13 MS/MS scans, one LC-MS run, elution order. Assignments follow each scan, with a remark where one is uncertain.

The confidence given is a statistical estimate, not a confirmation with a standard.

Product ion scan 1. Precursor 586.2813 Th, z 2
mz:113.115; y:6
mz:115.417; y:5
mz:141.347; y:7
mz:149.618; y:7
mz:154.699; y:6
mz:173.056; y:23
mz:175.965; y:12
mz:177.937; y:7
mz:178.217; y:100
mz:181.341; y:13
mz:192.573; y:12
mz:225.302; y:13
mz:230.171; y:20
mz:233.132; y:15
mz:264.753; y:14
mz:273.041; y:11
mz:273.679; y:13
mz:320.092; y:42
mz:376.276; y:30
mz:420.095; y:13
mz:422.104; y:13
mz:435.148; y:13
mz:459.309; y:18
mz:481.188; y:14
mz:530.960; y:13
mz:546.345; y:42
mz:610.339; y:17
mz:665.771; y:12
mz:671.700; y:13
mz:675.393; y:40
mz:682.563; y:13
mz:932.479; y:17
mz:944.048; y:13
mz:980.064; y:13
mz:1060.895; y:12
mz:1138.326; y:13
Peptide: not identified

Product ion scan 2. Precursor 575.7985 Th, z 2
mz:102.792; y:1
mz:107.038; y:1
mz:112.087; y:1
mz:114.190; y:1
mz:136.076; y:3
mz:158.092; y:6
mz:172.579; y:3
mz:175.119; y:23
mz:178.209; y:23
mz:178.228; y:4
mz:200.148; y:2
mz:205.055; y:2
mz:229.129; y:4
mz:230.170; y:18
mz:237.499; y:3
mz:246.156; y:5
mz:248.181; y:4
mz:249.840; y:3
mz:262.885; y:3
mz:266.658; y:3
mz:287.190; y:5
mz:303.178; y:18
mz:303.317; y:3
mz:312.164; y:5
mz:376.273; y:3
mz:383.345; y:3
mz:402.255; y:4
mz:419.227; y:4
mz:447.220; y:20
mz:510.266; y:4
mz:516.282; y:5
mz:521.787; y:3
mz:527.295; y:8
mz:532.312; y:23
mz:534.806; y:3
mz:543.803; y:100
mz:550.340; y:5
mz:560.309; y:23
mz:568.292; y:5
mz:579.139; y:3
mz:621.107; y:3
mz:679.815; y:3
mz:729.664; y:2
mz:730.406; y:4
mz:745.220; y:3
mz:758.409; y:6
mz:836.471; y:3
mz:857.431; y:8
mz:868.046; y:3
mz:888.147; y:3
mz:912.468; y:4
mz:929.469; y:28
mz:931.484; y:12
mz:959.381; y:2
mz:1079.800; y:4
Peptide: [TMT6plex]-GC[Carbamidomethyl]IPTM[Oxidation]AR
Estimated confidence: favoured
Runners-up: nothing close
Fragment ions: y1 = 175.119, y2 = 246.156, b1 = 287.190, b2 = 447.220, b3 = 560.309, b5 = 758.409, y1-NH3 = 158.092, y2-NH3 = 229.129, y5-CH4SO = 527.295, a2 = 419.227, a3 = 532.312, precursor-CH4SO++ = 543.803, immonium R-NH3 = 112.087, cleaved tag = 230.170

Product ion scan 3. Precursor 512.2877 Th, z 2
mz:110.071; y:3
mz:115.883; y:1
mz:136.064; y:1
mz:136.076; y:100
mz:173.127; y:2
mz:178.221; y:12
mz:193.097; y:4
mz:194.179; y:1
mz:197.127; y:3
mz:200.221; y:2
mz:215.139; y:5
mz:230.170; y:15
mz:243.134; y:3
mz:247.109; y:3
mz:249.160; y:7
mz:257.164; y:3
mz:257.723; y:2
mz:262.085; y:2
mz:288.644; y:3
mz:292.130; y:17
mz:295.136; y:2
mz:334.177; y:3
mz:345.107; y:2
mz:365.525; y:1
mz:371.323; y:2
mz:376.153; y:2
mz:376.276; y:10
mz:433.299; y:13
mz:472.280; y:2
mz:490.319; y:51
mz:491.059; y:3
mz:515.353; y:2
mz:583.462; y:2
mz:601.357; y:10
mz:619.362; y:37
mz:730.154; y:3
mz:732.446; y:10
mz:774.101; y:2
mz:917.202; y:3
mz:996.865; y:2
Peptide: [Acetyl]-LSGSFNK[TMT6plex]
Estimated confidence: outside chance
Runners-up: nothing close
Fragment ions: y1 = 376.276, y2 = 490.319, b2 = 243.134, a2 = 215.139, cleaved tag = 230.170

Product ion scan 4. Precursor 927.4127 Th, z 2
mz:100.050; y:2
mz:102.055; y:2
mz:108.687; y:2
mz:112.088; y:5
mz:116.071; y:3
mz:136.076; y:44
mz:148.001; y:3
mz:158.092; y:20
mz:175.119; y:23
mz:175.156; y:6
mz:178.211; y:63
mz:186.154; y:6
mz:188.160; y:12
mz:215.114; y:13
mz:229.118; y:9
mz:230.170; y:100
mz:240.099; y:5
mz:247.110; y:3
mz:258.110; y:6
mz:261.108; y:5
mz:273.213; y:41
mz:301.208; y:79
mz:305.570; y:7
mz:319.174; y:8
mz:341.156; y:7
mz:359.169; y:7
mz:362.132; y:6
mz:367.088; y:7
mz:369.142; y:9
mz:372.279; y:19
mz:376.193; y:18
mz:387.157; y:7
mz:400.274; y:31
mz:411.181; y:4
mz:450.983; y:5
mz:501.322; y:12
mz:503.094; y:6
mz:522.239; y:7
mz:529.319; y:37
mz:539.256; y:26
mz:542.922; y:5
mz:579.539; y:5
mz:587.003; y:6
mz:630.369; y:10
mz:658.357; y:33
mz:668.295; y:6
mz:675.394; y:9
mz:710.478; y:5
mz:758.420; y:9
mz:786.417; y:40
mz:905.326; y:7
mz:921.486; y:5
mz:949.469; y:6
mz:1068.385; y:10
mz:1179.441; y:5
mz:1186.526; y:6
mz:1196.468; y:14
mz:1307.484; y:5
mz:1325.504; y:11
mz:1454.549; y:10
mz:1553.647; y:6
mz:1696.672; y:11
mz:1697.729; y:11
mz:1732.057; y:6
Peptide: [Acetyl]-K[TMT6plex]EADANPSC[Carbamidomethyl]AGM[Oxidation]C[Carbamidomethyl]R
Estimated confidence: probable
Runners-up: nothing close
Fragment ions: y1 = 175.119, y9 = 1068.385, y12 = 1325.504, y13 = 1454.549, b1 = 400.274, b2 = 529.319, b5 = 786.417, y1-NH3 = 158.092, y12-H2O = 1307.484, a1 = 372.279, a2 = 501.322, a5 = 758.420, internal-ADA = 258.110, immonium E = 102.055, immonium R-NH3 = 112.088, cleaved tag = 230.170

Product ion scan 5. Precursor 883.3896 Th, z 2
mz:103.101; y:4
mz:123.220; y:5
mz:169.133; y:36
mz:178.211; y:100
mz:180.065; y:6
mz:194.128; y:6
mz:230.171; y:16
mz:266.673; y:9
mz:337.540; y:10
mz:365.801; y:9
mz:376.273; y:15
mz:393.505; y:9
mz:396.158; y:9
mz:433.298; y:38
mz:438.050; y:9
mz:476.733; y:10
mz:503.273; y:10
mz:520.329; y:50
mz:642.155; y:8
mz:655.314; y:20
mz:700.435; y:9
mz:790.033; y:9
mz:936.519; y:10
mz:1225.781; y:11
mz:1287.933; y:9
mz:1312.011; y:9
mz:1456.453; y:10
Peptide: no confident match

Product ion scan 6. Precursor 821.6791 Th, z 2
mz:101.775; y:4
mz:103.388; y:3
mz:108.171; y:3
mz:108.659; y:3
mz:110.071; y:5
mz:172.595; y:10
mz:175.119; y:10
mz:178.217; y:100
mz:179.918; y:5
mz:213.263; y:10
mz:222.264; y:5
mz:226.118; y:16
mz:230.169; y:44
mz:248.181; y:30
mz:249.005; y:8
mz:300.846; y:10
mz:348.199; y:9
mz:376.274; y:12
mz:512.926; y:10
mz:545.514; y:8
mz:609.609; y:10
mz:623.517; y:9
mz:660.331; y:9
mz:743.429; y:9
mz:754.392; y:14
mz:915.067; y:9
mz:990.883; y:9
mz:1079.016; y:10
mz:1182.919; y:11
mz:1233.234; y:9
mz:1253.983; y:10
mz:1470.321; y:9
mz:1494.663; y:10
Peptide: unidentified

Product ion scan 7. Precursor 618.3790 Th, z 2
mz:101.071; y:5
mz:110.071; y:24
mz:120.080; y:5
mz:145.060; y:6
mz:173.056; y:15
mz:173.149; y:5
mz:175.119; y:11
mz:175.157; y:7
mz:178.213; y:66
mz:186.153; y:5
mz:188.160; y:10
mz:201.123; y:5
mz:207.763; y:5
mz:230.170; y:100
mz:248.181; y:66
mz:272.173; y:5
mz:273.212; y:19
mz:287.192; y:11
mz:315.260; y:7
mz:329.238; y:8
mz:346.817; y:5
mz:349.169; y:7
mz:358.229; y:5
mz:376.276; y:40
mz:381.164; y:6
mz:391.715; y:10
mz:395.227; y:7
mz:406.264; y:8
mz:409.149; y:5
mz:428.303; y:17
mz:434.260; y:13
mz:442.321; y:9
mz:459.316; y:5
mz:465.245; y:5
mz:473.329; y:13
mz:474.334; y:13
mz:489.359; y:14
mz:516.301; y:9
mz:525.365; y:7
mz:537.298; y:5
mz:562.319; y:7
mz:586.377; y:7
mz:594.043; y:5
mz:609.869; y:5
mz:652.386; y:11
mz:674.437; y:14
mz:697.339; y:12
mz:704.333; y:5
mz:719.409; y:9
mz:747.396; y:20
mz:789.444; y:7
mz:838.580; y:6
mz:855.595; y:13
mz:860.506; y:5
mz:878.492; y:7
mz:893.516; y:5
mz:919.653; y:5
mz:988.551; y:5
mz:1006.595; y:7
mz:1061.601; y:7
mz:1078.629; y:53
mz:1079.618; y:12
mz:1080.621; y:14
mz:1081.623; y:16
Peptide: [TMT6plex]-GFQGQLK[TMT6plex]
Estimated confidence: favoured
Runners-up: nothing close
Fragment ions: y1 = 376.276, y2 = 489.359, y4 = 674.437, b1 = 287.192, b2 = 434.260, b3 = 562.319, b5 = 747.396, a2 = 406.264, a5 = 719.409, precursor-NH3++ = 609.869, immonium Q = 101.071, immonium F = 120.080, cleaved tag = 230.170

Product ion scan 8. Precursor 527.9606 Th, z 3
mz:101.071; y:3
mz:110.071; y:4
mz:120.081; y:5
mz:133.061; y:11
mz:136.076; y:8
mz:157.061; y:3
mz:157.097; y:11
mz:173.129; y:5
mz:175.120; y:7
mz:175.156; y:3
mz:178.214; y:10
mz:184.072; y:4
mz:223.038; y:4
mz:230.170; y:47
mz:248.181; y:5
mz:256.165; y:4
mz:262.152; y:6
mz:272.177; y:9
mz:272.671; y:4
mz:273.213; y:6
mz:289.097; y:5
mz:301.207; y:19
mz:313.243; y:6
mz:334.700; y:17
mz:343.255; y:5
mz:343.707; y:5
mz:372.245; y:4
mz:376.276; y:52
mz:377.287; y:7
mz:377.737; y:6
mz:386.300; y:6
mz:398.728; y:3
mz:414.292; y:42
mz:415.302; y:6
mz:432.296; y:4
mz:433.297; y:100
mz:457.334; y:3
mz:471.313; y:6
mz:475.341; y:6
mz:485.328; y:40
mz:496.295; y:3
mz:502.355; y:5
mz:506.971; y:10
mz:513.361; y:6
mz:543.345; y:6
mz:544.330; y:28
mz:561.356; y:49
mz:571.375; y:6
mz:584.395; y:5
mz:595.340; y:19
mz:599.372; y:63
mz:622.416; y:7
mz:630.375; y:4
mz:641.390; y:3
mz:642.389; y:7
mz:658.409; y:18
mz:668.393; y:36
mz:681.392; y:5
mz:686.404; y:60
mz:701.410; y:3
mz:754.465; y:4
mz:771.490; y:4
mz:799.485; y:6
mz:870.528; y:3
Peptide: no reliable match

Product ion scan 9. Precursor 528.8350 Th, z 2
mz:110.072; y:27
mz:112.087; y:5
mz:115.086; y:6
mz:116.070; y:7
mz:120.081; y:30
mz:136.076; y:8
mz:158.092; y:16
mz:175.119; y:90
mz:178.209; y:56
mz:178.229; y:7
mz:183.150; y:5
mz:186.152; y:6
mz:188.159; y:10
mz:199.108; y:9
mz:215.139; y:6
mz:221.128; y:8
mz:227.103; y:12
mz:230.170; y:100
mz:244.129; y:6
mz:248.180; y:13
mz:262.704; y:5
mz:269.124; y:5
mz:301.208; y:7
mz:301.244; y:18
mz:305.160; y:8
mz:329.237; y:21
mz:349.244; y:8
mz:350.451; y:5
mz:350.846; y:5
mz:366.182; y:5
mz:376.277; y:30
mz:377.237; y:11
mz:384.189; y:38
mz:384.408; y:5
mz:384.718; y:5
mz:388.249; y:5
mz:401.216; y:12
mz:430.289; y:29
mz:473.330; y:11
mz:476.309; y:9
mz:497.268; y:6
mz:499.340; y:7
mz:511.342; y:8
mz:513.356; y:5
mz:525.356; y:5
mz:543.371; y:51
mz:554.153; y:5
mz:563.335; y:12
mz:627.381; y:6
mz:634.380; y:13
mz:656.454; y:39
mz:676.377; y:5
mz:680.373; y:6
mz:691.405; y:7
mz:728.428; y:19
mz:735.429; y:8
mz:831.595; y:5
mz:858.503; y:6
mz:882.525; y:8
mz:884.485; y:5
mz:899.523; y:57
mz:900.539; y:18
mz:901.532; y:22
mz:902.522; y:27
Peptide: [TMT6plex]-VTLLPER
Estimated confidence: uncertain
Runners-up: nothing close
Fragment ions: y1 = 175.119, y3 = 401.216, y5 = 627.381, y6 = 728.428, b1 = 329.237, b2 = 430.289, b3 = 543.371, b4 = 656.454, y1-NH3 = 158.092, y3-NH3 = 384.189, y4-NH3 = 497.268, b3-H2O = 525.356, a1 = 301.244, immonium R-NH3 = 112.087, cleaved tag = 230.170

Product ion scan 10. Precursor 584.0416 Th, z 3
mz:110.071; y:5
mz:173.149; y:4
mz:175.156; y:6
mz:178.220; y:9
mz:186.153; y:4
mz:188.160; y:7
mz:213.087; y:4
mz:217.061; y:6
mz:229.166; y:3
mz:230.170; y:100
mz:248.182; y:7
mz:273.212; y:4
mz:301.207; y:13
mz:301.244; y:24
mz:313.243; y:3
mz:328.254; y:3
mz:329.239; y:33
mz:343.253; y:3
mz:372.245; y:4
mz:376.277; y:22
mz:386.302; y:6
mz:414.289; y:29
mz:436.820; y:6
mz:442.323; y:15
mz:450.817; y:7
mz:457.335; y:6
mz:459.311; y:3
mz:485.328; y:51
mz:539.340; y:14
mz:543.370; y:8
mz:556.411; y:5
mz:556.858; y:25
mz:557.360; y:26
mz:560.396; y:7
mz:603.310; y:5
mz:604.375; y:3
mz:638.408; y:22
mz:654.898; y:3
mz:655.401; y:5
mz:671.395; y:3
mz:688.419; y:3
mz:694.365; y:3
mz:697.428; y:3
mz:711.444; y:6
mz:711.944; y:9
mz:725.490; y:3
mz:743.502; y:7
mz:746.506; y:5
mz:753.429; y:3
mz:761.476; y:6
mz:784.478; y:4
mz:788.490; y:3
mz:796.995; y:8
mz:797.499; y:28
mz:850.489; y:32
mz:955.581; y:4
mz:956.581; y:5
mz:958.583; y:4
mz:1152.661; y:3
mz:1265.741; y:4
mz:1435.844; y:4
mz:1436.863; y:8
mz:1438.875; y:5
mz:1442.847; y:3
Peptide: unidentified

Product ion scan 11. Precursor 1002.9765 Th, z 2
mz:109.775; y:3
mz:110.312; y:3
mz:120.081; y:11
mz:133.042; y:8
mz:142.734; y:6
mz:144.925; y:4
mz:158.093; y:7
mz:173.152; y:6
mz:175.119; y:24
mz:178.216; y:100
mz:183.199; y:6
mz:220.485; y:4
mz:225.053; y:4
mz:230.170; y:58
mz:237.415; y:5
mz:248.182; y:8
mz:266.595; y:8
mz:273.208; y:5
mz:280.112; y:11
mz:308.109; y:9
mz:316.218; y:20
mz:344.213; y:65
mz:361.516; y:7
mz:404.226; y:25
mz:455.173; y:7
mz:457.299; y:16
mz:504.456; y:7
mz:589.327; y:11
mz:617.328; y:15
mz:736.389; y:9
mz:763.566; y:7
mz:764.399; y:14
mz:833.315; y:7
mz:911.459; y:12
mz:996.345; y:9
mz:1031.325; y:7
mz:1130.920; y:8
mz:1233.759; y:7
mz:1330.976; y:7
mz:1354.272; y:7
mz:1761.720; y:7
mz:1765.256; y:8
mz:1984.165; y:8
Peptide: [TMT6plex]-NIC[Carbamidomethyl]FFSTNC[Carbamidomethyl]VEGTAR
Estimated confidence: probable
Runners-up: nothing close
Fragment ions: y1 = 175.119, y4 = 404.226, b1 = 344.213, b2 = 457.299, b3 = 617.328, b4 = 764.399, b5 = 911.459, y1-NH3 = 158.093, a1 = 316.218, a3 = 589.327, internal-C[Carbamidomethyl]FF = 455.173, immonium F = 120.081, immonium C(cam) = 133.042, cleaved tag = 230.170

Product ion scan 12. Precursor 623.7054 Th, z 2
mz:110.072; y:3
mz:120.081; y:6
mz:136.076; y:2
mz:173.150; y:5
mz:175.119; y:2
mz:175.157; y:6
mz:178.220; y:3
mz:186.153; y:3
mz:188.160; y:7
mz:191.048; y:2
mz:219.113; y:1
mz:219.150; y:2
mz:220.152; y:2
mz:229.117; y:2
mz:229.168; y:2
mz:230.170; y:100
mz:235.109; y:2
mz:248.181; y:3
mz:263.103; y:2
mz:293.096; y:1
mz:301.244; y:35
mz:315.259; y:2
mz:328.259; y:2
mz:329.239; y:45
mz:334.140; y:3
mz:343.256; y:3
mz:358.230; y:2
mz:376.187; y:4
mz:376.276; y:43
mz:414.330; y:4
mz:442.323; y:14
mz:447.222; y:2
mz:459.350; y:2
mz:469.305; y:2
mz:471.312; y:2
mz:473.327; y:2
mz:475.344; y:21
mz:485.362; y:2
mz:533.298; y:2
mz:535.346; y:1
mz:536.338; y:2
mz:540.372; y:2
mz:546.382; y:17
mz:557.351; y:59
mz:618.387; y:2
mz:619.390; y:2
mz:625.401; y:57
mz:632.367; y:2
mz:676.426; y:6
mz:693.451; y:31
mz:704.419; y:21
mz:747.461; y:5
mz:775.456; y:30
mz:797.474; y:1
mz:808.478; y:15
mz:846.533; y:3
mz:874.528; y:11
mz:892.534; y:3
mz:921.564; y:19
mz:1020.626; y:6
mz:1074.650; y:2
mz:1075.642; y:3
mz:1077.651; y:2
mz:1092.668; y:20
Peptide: no confident match

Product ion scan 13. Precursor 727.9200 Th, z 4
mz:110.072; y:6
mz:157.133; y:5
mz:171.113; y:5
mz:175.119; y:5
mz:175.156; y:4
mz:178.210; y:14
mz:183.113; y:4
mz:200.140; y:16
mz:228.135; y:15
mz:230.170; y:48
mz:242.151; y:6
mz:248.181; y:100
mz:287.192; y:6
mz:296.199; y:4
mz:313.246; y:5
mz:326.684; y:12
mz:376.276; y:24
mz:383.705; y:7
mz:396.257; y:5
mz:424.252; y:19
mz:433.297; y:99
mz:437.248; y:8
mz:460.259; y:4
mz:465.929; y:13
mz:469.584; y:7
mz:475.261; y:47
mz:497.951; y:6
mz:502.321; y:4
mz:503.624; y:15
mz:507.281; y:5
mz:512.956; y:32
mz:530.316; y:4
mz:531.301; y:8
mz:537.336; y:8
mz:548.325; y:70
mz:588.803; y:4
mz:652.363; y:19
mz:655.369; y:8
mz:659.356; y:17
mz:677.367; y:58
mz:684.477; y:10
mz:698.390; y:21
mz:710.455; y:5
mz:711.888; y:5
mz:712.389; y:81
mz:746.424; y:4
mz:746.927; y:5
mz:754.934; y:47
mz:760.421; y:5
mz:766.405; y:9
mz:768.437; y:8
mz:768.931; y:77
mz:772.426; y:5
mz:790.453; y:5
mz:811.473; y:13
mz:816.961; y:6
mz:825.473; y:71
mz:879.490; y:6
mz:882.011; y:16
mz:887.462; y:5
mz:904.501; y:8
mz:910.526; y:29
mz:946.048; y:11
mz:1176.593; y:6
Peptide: unassigned

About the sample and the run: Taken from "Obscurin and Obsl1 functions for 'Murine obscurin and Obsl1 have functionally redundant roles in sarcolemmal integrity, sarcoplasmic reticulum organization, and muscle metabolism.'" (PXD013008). Taxonomy: Mus musculus. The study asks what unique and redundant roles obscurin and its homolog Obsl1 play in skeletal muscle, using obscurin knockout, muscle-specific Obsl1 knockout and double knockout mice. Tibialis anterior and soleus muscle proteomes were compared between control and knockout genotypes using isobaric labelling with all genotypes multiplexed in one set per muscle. Recorded for this sample: run type: fraction series; material: soleus muscle. The peptides come from proteins digested with trypsin. Tandem mass spectra were obtained on LTQ Orbitrap Elite by means of HCD fragmentation.